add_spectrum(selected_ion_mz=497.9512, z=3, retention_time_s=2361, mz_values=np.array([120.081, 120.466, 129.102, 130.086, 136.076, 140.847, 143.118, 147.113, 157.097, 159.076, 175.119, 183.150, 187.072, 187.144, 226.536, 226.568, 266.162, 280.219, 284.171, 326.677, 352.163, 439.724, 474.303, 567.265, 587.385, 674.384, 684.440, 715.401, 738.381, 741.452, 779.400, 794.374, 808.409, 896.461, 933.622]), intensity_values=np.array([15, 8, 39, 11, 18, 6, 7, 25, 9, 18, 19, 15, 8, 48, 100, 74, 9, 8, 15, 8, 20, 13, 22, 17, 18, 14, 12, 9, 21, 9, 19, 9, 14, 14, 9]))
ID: HRGDTLAGPLLSVR - 90%
Modified residues: none
Formula: C64H110N22O19
Monoisotopic mass: 1490.8318 Da
Precursor mass error: +0.0 ppm
Backbone bonds with an ion: 6 of 13
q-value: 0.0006
Source protein: alpha-D-xyloside xylohydrolase (FOMPIDRAFT_41842, S8G6T4)
Protein positions: 43-56
Order not shown by the fragments: H1-T5, L6-A7, L11-V13
Marked peaks: 474.303 is y_4; 175.119 is y_1; 587.385 is y_5; 567.265 is b_5; 808.409 is b_8; 684.440 is y_6; 741.452 is y_7

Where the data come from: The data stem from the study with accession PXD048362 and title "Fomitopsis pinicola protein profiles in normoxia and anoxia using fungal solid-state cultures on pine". The biological material was derived from Fomitopsis pinicola. The protein sample was treated with trypsin for digestion. Spectrometer: Orbitrap Exploris 480.